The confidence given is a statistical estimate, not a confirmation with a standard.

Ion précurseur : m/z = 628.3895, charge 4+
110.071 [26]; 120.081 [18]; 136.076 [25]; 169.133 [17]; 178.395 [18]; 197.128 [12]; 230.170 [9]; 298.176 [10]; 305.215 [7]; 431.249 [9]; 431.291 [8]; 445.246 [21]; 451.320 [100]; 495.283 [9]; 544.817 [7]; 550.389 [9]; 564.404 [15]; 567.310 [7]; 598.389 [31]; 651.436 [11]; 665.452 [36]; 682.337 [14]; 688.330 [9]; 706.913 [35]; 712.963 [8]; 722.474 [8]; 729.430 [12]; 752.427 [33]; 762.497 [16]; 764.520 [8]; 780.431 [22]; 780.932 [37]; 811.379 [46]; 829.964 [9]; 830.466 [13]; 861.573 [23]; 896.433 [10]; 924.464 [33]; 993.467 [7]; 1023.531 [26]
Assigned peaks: 451.320 (y1); 752.427 (b4); 445.246 (b5^2); 110.071 (imm(H)); 136.076 (imm(Y)); 305.215 (cleaved tag)
First choice: (+304.21)-YGLNHVVALIENK(+304.21)K(+304.21), toss-up
Observed mass: 2509.529 Da

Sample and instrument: Sample: Saccharomyces cerevisiae. Cleaved with trypsin. The technique used to fragment the peptides was HCD.